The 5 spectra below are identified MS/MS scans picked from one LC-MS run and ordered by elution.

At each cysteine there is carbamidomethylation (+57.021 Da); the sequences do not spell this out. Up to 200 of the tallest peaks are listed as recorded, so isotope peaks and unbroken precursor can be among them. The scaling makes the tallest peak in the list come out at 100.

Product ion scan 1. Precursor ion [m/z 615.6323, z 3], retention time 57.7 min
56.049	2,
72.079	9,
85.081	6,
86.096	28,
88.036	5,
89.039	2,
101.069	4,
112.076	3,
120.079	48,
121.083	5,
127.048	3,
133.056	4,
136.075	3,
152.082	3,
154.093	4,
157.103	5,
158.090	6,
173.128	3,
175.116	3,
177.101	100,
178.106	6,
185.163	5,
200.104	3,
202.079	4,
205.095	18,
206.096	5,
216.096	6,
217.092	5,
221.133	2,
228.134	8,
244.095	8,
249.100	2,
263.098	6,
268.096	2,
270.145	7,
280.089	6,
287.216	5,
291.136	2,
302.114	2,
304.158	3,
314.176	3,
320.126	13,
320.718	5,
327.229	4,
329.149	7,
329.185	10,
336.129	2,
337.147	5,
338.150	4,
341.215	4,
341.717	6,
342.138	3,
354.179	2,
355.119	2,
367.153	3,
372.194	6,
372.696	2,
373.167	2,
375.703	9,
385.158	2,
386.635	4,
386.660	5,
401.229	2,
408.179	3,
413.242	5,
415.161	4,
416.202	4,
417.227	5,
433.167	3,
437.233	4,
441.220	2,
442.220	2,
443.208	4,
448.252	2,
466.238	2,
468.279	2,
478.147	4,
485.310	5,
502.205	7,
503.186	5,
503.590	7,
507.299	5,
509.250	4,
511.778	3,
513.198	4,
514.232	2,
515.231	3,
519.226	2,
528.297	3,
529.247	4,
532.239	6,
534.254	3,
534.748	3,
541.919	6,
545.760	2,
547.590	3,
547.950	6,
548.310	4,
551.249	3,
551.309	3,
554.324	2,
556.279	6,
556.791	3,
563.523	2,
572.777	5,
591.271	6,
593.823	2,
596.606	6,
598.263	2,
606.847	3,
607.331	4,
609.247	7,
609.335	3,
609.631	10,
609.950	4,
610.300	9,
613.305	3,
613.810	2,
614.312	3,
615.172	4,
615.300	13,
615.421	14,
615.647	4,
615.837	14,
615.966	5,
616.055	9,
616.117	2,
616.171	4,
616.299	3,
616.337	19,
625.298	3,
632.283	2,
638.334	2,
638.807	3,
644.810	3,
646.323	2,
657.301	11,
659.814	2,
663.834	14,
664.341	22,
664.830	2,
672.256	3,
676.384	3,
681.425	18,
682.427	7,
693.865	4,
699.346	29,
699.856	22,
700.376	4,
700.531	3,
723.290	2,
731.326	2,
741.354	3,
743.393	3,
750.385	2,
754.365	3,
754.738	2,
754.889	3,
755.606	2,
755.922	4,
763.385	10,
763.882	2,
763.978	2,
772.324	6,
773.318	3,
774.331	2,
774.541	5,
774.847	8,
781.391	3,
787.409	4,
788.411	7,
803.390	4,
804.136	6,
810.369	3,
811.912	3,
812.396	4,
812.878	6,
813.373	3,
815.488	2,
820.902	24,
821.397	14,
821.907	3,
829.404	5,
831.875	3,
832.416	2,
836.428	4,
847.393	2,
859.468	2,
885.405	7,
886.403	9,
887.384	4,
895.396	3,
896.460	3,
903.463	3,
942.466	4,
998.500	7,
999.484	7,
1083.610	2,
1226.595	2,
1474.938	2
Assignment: GFDQATNIILDESHER (99%)
Modified residues: none
Error: +2.7 ppm
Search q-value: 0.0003
Stretches of unproven order: G1-F2, N7-I8, E12-S13, E15-R16
Fragment annotation:
ion	m/z
L/I immonium	86.10
F immonium	120.08
F immonium isotope	121.08
y1-NH3	158.09
a2	177.10
a2 isotope	178.11
int QA	200.10
b2	205.10
b2 isotope	206.10
int TN	216.10
int NI	228.13
int DQ	244.10
b3-H2O	302.11
y2	304.16
b3	320.13
y5²⁺	329.15
int TNI	329.19
y6²⁺	386.66
y3	441.22
y7²⁺	443.21
b5	519.23
parent-H2O³⁺	609.63
parent-NH3³⁺	609.95
y10²⁺	613.31
y10²⁺ isotope	613.81
y10²⁺ 2nd isotope	614.31
y5	657.30
y11²⁺	663.83
y11²⁺ isotope	664.34
y12²⁺	699.35
y13-H2O²⁺	754.37
y13²⁺	763.39
y13²⁺ isotope	763.88
y6	772.32
y14-NH3²⁺	812.40
y14²⁺	820.90
y14²⁺ isotope	821.40
b8	847.39
y7	885.41
b9-H2O	942.47
y8	998.50

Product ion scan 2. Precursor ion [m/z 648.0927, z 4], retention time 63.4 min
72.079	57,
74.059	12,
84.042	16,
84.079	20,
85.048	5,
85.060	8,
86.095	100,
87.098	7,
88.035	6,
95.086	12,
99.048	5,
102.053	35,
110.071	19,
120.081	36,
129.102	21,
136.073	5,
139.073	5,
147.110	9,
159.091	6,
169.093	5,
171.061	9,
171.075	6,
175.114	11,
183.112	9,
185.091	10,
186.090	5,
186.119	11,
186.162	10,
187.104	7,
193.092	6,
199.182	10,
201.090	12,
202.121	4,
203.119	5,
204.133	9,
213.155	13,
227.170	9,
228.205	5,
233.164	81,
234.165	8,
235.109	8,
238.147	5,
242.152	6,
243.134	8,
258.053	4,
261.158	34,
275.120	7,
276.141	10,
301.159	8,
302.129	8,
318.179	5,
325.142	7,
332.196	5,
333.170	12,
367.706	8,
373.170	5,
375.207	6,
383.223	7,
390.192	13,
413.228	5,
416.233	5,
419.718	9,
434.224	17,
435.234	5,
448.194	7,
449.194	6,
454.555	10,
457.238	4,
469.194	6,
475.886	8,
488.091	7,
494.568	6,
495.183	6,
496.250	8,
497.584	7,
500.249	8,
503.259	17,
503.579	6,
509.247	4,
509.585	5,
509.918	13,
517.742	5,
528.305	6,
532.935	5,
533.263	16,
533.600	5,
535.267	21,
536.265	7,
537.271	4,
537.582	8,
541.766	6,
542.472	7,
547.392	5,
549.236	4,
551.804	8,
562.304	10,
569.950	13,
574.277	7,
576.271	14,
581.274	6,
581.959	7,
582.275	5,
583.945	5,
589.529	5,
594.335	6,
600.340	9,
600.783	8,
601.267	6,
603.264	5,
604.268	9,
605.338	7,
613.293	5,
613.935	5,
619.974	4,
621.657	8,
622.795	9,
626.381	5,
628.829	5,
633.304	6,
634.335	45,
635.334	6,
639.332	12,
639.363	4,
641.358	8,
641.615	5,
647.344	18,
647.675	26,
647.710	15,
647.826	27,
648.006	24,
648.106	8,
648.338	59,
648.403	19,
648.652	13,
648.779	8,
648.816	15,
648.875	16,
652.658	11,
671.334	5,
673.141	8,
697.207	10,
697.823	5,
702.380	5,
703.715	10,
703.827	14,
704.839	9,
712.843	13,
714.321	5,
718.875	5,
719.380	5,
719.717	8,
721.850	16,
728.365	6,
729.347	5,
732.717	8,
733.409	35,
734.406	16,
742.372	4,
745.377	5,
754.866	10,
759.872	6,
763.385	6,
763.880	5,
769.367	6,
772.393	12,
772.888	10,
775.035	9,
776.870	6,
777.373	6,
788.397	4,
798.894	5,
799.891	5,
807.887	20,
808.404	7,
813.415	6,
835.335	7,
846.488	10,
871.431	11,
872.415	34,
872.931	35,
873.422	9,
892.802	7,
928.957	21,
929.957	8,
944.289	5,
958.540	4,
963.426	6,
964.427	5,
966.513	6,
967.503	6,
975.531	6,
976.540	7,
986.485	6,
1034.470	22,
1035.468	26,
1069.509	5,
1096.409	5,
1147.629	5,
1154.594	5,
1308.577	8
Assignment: HSVITYHFPATSTTAEIVVTTEGK (90%)
Modified residues: none
Error: +11.4 ppm
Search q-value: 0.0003
Stretches of unproven order: H1-H7, F8-P9, T11-S12
Fragment annotation:
ion	m/z
V immonium	72.08
y1²⁺	74.06
K-NH3 immonium	84.08
L/I immonium	86.10
L/I immonium isotope	87.10
E immonium	102.05
H immonium	110.07
F immonium	120.08
y1-H2O	129.10
Y immonium	136.07
y1	147.11
y2-NH3	187.10
y2	204.13
y3	333.17
b7²⁺	419.72
y4	434.22
int YHF	448.19
y5	535.27
b9²⁺	541.77
b16³⁺	581.96
y6	634.34
y6 isotope	635.33
b18³⁺	652.66
b12²⁺	671.33
b13-H2O²⁺	712.84
y14²⁺	718.88
y14²⁺ isotope	719.38
b13²⁺	721.85
y7	733.41
y15-H2O²⁺	745.38
b14-H2O²⁺	763.39
b14-H2O²⁺ isotope	763.88
b14²⁺	772.39
b15-H2O²⁺	798.89
b15²⁺	807.89
y8	846.49
b16²⁺	872.42
b17²⁺	928.96
y9	975.53
y9 isotope	976.54
y11	1147.63

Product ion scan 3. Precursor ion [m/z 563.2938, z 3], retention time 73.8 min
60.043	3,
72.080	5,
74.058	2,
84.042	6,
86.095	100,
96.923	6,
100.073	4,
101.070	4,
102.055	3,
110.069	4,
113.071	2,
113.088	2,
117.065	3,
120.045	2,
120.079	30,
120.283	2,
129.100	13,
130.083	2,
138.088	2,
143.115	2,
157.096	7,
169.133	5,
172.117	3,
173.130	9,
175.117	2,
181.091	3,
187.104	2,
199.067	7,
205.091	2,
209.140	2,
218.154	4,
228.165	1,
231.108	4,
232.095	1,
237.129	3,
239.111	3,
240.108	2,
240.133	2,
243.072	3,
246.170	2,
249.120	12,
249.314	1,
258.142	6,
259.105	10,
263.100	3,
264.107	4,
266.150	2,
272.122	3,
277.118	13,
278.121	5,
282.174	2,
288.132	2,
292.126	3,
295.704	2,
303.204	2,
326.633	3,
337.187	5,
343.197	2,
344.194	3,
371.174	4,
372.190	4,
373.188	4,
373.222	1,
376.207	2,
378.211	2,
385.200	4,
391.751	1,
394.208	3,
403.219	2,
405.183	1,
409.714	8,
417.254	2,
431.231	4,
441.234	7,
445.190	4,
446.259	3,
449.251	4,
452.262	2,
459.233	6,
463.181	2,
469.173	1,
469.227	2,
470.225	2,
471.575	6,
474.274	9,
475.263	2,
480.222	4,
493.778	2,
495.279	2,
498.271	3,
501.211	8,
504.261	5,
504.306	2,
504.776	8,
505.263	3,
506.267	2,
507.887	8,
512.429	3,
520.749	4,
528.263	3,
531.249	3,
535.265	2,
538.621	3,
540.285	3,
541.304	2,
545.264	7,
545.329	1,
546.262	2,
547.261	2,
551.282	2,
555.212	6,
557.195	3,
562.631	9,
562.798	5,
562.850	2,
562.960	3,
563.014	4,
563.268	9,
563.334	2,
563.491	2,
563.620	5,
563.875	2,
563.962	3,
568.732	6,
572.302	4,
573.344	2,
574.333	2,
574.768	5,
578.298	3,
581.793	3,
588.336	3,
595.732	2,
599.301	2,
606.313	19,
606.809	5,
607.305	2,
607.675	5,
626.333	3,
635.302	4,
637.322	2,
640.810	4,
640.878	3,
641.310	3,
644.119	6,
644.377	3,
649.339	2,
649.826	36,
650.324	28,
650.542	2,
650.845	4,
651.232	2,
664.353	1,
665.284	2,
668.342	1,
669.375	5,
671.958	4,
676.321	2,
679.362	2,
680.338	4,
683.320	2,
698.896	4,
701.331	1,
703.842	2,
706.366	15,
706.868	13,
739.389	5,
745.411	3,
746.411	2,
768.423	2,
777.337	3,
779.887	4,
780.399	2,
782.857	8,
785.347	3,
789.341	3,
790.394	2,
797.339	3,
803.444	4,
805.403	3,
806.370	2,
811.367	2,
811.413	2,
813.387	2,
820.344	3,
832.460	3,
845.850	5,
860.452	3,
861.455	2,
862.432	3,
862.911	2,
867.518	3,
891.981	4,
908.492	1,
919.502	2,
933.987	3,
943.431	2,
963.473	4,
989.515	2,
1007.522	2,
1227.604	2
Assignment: EFLSGFFDTAVGNKR (90%)
Modified residues: none
Error: +13.6 ppm
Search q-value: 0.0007
Stretches of unproven order: G5-F6, N13-K14
Fragment annotation:
ion	m/z
S immonium	60.04
V immonium	72.08
T immonium	74.06
L/I immonium	86.10
a1	102.06
F immonium	120.08
int VG-CO	129.10
int VG	157.10
y1	175.12
int LSG-H2O	240.13
a2	249.12
int LSG	258.14
b2-H2O	259.11
int FD	263.10
b2	277.12
b2 isotope	278.12
int SGF	292.13
b3-H2O	372.19
y7²⁺	373.22
y3	417.25
y4	474.27
y9²⁺	504.26
y5	573.34
y11²⁺	606.31
y11²⁺ isotope	606.81
y12-H2O²⁺	640.81
y12-H2O²⁺ isotope	641.31
y6	644.38
y12²⁺	649.83
y12²⁺ isotope	650.32
y13²⁺	706.37
y13²⁺ isotope	706.87
y14²⁺	779.89
y8	860.45
y8 isotope	861.46
b8	943.43
y9-H2O	989.52
y9	1007.52

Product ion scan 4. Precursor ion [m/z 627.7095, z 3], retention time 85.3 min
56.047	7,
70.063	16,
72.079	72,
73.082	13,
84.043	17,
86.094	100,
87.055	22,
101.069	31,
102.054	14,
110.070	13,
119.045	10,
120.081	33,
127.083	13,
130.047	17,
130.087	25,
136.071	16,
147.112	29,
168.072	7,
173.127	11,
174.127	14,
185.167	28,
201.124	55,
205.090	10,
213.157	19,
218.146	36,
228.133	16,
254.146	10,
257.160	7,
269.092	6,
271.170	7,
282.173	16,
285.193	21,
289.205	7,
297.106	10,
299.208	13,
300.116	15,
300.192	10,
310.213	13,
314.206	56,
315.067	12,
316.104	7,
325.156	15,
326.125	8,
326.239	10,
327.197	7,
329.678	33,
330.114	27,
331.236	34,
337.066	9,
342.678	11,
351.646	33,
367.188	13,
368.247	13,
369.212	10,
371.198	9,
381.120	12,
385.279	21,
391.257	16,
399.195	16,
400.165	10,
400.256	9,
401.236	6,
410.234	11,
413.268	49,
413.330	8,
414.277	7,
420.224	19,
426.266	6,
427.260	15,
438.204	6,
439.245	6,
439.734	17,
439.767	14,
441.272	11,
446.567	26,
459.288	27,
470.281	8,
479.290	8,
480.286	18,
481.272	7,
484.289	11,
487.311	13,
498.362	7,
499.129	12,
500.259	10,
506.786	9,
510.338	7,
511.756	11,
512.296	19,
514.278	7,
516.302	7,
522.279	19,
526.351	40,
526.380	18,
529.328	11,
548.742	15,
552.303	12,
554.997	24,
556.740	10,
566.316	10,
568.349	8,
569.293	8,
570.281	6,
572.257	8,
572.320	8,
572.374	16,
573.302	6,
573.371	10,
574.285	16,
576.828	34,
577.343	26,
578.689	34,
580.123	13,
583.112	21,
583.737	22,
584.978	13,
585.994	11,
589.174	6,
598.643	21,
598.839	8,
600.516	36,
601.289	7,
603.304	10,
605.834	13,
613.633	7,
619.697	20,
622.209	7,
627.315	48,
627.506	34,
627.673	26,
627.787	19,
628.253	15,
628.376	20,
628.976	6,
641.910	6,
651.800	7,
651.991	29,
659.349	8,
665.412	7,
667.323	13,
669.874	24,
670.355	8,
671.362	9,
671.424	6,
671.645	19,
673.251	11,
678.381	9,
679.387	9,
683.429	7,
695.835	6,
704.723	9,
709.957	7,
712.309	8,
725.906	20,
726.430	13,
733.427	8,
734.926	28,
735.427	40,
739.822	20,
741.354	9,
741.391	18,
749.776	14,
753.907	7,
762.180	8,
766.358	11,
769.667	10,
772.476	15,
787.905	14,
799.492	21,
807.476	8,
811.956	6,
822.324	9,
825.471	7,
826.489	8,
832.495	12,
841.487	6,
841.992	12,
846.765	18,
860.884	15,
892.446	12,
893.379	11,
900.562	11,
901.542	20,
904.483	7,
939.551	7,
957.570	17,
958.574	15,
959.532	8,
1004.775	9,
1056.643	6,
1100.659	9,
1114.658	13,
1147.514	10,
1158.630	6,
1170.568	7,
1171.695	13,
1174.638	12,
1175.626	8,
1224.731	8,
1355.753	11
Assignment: SLLVLGGAGGVGTQVIQLAK (99%)
Modified residues: none
Error: -1.5 ppm
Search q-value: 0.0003
Stretches of unproven order: S1-L2, G6-G10, Q14-V15
Fragment annotation:
ion	m/z
V immonium	72.08
V immonium isotope	73.08
Q-NH3 immonium	84.04
L/I immonium	86.09
Q immonium	101.07
y1-NH3	130.09
y1	147.11
a2	173.13
b2	201.12
y2	218.15
int LGG	228.13
b3	314.21
y3	331.24
a4	385.28
y7²⁺	400.26
b4	413.27
int IQLA	426.27
y4	459.29
y9-H2O²⁺	470.28
y9²⁺	479.29
a5	498.36
b5	526.35
y5	572.37
y12-H2O²⁺	576.83
y12-NH3²⁺	577.34
y15-NH3²⁺	669.87
y15²⁺	678.38
y16-H2O²⁺	725.91
y16²⁺	734.93
y16²⁺ isotope	735.43
y7	799.49
b10-H2O	807.48
b10	825.47
y18-NH3²⁺	832.50
y8	900.56
y9-H2O	939.55
y9	957.57
y9 isotope	958.57
y10	1056.64
y15	1355.75

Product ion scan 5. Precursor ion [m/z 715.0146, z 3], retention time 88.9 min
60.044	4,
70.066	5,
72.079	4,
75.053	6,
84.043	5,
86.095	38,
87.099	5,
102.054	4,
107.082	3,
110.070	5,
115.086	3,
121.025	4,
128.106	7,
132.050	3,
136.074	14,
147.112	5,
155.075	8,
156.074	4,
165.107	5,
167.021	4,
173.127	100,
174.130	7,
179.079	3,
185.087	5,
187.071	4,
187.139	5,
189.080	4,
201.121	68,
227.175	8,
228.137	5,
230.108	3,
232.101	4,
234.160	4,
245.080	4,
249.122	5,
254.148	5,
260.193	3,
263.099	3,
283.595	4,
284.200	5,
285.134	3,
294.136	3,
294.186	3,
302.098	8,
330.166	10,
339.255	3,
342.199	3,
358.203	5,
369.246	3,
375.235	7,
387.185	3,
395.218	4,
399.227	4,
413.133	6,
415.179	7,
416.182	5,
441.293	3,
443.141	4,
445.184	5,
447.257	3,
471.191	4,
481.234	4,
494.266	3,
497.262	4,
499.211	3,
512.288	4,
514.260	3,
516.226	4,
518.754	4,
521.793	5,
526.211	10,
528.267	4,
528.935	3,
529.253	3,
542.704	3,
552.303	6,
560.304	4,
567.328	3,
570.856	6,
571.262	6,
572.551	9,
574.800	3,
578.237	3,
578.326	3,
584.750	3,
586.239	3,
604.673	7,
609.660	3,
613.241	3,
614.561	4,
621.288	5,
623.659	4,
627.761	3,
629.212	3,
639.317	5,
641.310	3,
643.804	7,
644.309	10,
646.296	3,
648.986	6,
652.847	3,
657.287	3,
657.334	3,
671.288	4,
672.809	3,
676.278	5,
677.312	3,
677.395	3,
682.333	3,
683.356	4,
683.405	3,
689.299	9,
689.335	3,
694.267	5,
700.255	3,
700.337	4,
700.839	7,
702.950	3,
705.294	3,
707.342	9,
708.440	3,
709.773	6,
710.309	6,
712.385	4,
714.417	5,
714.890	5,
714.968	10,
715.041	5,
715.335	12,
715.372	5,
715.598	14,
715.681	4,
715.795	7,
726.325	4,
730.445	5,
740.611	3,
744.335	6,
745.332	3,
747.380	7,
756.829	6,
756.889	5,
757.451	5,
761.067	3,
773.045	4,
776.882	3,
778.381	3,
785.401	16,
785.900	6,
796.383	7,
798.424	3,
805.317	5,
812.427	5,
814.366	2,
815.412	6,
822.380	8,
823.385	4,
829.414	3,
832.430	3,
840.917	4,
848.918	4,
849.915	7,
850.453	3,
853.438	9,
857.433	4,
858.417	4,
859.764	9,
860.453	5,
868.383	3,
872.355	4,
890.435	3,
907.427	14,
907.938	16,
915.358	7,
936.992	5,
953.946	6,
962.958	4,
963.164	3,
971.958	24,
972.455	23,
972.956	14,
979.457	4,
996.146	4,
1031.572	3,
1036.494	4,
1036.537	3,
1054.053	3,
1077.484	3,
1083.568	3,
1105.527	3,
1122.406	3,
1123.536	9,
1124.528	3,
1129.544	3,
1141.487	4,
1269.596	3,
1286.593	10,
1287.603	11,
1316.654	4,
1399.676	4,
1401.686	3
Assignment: SLEDEGLIYSTIDEFHFK (99%)
Modified residues: none
Error: +2.9 ppm
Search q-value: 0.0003
Stretches of unproven order: S1-L2, T11-I12, E14-F17
Fragment annotation:
ion	m/z
a1	60.04
E-H2O immonium	84.04
L/I immonium	86.10
L/I immonium isotope	87.10
E immonium	102.05
H immonium	110.07
Y immonium	136.07
y1	147.11
a2	173.13
a2 isotope	174.13
int EG	187.07
b2	201.12
int LI	227.18
int FH	285.13
int DEG	302.10
b3	330.17
int DEGL	415.18
b4	445.18
int GLIY	447.26
y8²⁺	518.75
b6-H2O	613.24
y10²⁺	643.80
y10²⁺ isotope	644.31
y5-H2O	689.34
y11²⁺	700.34
y5	707.34
b7-H2O	726.33
b7	744.34
b7 isotope	745.33
y12²⁺	756.89
y13-NH3²⁺	776.88
y13²⁺	785.40
y13²⁺ isotope	785.90
y6	822.38
y6 isotope	823.39
y14-H2O²⁺	840.92
y14²⁺	849.92
b8	857.43
y15²⁺	907.43
y16-H2O²⁺	962.96
y16²⁺	971.96
y16²⁺ isotope	972.46
y16²⁺ 2nd isotope	972.96
y8	1036.49
y9-H2O	1105.53
y9	1123.54
y10	1286.59
y10 isotope	1287.60
y11	1399.68

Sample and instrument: The sample was obtained from Morus alba. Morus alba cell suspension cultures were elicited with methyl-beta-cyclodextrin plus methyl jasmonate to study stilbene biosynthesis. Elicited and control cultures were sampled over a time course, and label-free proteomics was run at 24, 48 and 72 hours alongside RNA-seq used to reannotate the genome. Digestion enzyme: trypsin. Peptides were fragmented with CID and the spectra were recorded on 6550 iFunnel Q-TOF LC/MS.